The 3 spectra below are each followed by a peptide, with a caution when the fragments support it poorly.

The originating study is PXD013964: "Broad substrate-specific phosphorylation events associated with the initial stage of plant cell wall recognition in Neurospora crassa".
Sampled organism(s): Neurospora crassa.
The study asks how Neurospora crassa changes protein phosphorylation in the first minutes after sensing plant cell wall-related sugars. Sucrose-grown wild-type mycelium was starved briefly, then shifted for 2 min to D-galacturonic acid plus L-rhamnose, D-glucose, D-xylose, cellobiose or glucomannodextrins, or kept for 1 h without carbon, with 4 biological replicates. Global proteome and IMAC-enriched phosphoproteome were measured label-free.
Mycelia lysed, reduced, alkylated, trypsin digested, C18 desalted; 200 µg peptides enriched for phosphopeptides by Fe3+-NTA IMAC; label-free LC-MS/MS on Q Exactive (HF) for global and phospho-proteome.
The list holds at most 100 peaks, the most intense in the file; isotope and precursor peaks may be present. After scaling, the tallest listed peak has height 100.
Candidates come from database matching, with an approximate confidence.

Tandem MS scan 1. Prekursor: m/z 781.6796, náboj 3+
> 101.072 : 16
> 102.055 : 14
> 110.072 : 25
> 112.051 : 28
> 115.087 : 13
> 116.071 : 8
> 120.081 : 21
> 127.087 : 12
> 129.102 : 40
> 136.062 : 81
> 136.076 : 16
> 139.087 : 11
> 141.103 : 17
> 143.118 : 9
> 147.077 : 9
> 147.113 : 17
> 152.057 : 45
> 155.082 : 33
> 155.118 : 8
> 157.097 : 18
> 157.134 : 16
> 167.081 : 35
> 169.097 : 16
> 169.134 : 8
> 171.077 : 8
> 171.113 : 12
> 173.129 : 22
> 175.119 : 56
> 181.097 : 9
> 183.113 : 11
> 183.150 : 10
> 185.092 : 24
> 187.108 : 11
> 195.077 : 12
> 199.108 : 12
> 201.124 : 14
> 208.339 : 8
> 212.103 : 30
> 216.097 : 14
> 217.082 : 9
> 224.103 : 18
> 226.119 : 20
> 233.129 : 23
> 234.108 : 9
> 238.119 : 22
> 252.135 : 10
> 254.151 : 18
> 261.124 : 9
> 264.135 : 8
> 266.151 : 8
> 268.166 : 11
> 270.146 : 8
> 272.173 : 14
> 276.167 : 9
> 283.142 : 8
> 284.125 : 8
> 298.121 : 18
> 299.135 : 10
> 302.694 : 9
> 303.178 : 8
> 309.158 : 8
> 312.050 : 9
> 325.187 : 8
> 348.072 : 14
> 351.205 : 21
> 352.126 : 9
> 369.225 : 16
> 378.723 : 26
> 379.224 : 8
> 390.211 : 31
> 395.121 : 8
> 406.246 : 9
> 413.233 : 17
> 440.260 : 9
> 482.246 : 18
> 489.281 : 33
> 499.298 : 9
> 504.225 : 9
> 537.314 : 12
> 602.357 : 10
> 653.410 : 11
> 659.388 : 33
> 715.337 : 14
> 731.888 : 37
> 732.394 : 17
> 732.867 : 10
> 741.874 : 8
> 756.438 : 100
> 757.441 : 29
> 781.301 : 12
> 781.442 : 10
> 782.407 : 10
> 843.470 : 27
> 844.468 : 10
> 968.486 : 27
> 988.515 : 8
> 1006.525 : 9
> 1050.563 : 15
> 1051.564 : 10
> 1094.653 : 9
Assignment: no peptide assigned

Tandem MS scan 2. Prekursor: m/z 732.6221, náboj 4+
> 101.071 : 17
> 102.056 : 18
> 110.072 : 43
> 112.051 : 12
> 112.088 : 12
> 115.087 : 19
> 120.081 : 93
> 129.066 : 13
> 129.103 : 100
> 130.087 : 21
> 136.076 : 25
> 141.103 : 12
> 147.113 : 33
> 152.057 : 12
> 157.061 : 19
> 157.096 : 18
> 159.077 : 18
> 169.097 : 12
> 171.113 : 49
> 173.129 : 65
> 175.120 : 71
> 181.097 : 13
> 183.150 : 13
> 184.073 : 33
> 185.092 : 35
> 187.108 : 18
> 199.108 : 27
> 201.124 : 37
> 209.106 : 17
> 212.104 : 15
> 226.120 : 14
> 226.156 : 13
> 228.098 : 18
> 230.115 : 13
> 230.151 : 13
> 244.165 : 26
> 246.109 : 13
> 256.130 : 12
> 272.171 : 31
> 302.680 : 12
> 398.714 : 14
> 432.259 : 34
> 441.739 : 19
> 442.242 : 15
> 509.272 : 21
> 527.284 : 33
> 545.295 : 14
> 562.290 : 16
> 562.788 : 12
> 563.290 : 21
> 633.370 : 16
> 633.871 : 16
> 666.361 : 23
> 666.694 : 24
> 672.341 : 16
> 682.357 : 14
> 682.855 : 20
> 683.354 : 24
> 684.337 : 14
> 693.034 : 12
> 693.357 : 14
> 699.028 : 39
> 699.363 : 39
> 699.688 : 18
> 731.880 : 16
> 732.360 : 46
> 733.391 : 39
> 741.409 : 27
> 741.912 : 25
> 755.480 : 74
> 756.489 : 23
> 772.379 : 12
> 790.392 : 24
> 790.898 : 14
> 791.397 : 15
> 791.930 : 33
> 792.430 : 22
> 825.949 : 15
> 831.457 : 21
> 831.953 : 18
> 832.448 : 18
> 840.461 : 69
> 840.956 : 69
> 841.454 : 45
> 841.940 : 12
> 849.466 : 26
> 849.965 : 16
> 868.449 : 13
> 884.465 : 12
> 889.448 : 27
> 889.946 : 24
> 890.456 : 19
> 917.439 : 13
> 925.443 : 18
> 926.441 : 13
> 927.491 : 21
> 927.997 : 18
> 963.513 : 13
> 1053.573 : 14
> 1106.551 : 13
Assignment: no confident match

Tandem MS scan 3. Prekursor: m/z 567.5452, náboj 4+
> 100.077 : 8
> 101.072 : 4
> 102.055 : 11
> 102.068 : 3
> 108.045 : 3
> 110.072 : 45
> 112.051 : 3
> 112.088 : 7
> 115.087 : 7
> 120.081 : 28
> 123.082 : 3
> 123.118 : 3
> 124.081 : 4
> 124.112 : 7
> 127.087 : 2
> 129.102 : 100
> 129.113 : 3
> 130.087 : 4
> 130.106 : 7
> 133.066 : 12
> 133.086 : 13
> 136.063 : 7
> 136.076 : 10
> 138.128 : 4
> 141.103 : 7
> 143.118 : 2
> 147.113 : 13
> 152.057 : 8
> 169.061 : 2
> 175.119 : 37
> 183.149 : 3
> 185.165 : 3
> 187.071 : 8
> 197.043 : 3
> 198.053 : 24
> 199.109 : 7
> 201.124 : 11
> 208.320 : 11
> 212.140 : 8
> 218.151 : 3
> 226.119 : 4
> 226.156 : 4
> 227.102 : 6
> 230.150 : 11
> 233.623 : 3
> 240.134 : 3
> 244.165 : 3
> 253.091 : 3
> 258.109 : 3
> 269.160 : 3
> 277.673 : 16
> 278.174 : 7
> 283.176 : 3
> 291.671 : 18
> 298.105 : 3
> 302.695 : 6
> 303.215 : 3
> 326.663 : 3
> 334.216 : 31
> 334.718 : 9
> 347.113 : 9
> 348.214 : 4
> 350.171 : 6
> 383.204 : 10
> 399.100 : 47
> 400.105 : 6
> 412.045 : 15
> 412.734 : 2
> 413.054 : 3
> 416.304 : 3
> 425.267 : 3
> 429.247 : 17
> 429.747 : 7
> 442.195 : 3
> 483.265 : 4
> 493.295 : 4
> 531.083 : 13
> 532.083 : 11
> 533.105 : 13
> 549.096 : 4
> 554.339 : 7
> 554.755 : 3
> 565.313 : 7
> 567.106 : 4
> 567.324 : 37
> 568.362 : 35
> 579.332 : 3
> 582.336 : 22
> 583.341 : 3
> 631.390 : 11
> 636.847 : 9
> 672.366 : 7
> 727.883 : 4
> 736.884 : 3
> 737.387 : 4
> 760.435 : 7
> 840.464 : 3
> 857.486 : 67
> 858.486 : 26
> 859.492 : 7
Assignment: KRES(+79.97)VIEADATKPESQIKR isolated at M+2 [99%]
Modified residues: phosphorylation on S4
Interpreted peaks: 857.49 y7 | 175.12 y1 | 858.49 y7 isotope | 582.34 b5-H3PO4 | 291.67 b5-H3PO4++ | 429.25 y7++ | 631.39 y5 | 102.06 E immonium | 636.85 y11++ | 859.49 y7 2nd isotope | 760.44 y6 | 112.09 R-NH3 immonium | 672.37 y12++ | 429.75 y7++ isotope | 101.07 Q immonium | 348.21 b6-H3PO4++ | 727.88 y13-H2O++ | 493.30 y8++ | 737.39 y13++ isotope | 483.27 b4-H3PO4 | 258.11 int(ADA) | 129.11 R immonium | 736.88 y13++ | 579.33 y10++ | 583.34 b5-H3PO4 isotope | 442.20 int(PESQ) | 416.30 y3 | 554.76 b9++ | 840.46 y7-NH3 | 303.22 y2 | 412.73 b7-H3PO4++